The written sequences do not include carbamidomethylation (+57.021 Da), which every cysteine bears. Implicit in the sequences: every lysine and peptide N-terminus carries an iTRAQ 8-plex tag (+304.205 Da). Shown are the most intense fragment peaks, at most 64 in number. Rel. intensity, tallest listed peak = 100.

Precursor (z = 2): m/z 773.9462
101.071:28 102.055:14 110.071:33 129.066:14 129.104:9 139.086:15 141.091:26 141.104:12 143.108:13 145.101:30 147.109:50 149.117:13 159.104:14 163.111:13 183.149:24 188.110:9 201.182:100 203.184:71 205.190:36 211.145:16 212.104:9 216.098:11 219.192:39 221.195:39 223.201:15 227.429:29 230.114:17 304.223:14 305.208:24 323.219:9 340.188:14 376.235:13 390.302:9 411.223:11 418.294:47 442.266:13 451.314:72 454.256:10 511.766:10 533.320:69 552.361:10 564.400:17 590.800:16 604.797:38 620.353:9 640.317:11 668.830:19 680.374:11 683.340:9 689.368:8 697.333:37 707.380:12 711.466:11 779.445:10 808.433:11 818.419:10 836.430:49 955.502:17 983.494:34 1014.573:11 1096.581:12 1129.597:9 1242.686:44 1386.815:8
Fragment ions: 451.314 = y1, 533.320 = b2, 836.430 = b5, 418.294 = b1, 983.494 = b6, 564.400 = y2, 955.502 = a6, 102.055 = immonium E, 1096.581 = b7, 707.380 = b4, 808.433 = a5, 711.466 = y3, 1014.573 = y6, 818.419 = b5-H2O, 620.353 = b3, 390.302 = a1, 1129.597 = y7, 689.368 = b4-H2O
Rank 1: LDSSEFLK (prob. 99%)
Modified residues: only the fixed ones | Calculated monoisotopic mass: 1545.8864 Da | Error: -5.5 ppm | Intensity explained: 29% | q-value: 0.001 | Measured neutral mass: 1545.878 Da | Order not shown by the fragments: none

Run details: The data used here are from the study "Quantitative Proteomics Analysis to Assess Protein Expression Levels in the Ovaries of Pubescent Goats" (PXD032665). Origin (species): Capra hircus. Sample conditions: strain: Anhui white goat; material: ovary; itraq mix: prepubertal and pubertal ovaries. Digest: trypsin. The measurements were made on Q Exactive HF.